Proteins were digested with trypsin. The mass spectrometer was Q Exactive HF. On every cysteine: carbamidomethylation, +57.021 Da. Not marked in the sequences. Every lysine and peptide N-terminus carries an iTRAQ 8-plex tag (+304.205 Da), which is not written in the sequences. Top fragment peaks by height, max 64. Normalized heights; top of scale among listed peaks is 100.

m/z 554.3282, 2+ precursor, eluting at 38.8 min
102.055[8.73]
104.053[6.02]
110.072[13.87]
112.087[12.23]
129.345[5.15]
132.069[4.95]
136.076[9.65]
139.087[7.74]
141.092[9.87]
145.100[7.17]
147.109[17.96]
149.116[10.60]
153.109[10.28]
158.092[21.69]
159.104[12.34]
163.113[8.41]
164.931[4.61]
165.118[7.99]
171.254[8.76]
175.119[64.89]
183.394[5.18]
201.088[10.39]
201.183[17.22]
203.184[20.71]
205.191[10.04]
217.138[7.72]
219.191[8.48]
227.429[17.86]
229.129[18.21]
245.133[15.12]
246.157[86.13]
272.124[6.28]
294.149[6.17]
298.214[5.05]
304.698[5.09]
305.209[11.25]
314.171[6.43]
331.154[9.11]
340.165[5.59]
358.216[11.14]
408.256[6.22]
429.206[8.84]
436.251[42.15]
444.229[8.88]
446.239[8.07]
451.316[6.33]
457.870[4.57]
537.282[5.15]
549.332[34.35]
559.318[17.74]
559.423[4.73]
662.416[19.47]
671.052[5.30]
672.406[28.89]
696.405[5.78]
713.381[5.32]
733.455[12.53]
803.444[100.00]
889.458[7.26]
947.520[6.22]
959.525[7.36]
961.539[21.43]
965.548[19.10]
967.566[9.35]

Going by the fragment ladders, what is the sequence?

Precursor m/z 554.3282, charge 2+, neutral mass 1106.642 Da.

Series: y; read from: C-terminus; start: water plus a proton (19.018):
y1 175.119: +156.101 = R
y2 246.157: +71.038 = A
y4 446.239: +200.082 = a gap consistent with A + E
y5 559.318: +113.079 = L/I
y6 672.406: +113.088 = L/I
What is left from the last y ion to MH+: 435.24 = M with the terminal +304.21

b ladder, read from the N-terminal end, beginning with a proton (1.007):
b1 436.251: +435.244 = M with the terminal +304.21
b2 549.332: +113.081 = L/I
b3 662.416: +113.084 = L/I
b4 733.455: +71.039 = A
The last b ion falls 356.18 short of MH+ minus water, which corresponds to a gap, not read here

Across the two ladders, b 733.455 to the complement of y 246.157: 129.04 = E

matched_peptide = MLLAEAR; calculated_mass = 1106.642 Da. The steps do not tell L from I, so the letters chosen there are not shown by the ladders.

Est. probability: 0.99
Assigned peaks: 102.055 (immonium E); 104.053 (immonium M); 112.087 (immonium R-NH3); 158.092 (y_1-NH3); 175.119 (y_1); 201.088 (int(AE)); 229.129 (y_2-NH3); 246.157 (y_2); 272.124 (int(AEA)); 298.214 (int(LLA)); 314.171 (int(LAE)); 408.256 (a_1); 429.206 (y_4-NH3); 436.251 (b_1); 446.239 (y_4); 549.332 (b_2); 559.318 (y_5); 662.416 (b_3); 672.406 (y_6); 733.455 (b_4)